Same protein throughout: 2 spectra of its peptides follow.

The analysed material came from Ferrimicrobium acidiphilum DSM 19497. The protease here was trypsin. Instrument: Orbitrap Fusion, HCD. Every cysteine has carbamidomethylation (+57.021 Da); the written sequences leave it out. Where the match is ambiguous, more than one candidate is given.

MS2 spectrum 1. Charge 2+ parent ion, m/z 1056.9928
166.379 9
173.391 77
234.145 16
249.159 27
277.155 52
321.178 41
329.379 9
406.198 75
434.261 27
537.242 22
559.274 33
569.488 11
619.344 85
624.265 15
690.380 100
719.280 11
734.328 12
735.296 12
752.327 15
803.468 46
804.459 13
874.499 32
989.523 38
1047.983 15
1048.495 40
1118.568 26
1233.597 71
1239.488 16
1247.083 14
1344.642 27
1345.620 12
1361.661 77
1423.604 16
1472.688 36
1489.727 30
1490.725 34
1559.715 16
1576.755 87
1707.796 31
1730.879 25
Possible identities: {"YLEMSQQDEN[Deamidated]ALAGQLSSK": "99%"}
Annotated peaks: y7 = 690.380; y15 = 1576.755; y6 = 619.344; y13 = 1361.661; b3 = 406.198; y12 = 1233.597; b2 = 277.155; y8 = 803.468; y3 = 321.178; precursor-NH3^2 = 1048.495; y10 = 989.523; y14-NH3 = 1472.688; y14 iso1 = 1490.725; y9 = 874.499; y16 = 1707.796; y14 = 1489.727; a2 = 249.159; y4 = 434.261; y13-NH3 = 1344.642; y11 = 1118.568; b4 = 537.242; y2 = 234.145; y15-NH3 = 1559.715; b10 = 1239.488; b12 = 1423.604; precursor-H2O^2 = 1047.983; b6 = 752.327; b5 = 624.265; b6-NH3 = 735.296; b6-H2O = 734.328

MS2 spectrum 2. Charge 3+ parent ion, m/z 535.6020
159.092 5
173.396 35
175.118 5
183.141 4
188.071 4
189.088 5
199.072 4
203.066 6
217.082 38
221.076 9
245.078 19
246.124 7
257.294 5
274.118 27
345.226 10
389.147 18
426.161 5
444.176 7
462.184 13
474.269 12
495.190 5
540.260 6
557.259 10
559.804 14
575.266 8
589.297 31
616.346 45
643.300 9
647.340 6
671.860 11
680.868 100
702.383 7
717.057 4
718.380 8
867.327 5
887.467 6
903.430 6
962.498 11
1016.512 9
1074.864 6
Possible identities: {"DEELRPYLDQ[Deamidated]AVR": "99%"}
Annotated peaks: y11^2 = 680.868; y10^2 = 616.346; a2 = 217.082; y5 = 589.297; b2 = 245.078; y9^2 = 559.804; y4 = 474.269; y8 = 962.498; y11-H2O^2 = 671.860; y3 = 345.226; b8 = 1016.512; y6 = 702.383; b7 = 903.430; y1 = 175.118

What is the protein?
Trigger factor (tig, A0A0D8FY46).

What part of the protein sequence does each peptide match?
DEELRPYLDQAVR (22-34), YLEMSQQDENALAGQLSSK (333-351).

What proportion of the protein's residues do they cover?
The protein has 460 residues and they cover 32 of them (7%).